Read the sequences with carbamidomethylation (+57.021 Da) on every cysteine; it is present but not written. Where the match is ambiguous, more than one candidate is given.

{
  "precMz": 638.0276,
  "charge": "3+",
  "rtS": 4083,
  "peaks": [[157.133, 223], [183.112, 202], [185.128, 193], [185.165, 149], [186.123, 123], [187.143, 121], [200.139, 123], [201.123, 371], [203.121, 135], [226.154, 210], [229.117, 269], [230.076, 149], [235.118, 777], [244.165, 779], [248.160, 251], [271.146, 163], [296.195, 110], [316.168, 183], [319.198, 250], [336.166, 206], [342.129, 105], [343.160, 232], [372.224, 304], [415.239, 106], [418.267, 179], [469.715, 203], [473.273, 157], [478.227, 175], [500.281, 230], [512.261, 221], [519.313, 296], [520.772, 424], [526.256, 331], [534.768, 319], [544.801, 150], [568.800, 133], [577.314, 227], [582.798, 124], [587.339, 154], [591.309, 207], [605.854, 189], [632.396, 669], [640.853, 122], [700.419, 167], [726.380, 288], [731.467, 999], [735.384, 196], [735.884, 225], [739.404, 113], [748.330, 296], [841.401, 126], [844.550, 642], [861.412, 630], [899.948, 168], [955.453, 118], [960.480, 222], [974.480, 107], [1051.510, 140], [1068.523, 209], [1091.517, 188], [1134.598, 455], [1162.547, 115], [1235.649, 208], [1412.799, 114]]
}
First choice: KGDAKPEDNLLVLTVATK
Reliability: near certain, 99%
Could also be: none
Calculated monoisotopic mass: 1911.0677 Da
Bonds covered: 12 of 17
From protein: Procollagen-lysine,2-oxoglutarate 5-dioxygenase 1 (PLOD1, Q02809)
Species: Homo sapiens
Measured neutral mass: 1911.061 Da
Termini: one end was not made by the enzyme
Peaks accounted for: y2 = 248.16 | y3 = 319.20 | y4 = 418.27 | y5 = 519.31 | y6 = 632.40 | y7 = 731.47 | y8 = 844.55 | y13 = 1412.80 | b2 = 186.12 | b5 = 500.28 | b7 = 726.38 | b8 = 841.40 | b9 = 955.45 | b9(2+) = 478.23 | b10 = 1068.52 | b10(2+) = 534.77 | b11(2+) = 591.31 | b12(2+) = 640.85 | y4-NH3(2+) = 201.12 | b9-NH3(2+) = 469.72 | b10-NH3 = 1051.51 | b10-NH3(2+) = 526.26 | b11-NH3(2+) = 582.80 | b14-NH3(2+) = 739.40 | int. AK = 200.14 | int. KP = 226.15 | int. DN = 230.08 | int. PED = 342.13 | int. DNL = 343.16

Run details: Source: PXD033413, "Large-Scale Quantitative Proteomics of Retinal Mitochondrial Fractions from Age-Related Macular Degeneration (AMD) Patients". The sample under study is from Homo sapiens. Experimental condition: material: retinal pigment epithelium, organelle-enriched fraction; clinical group: early AMD (Minnesota Grading System stage 2). Proteins were digested with trypsin. Note that the instrument was Orbitrap Fusion Lumos.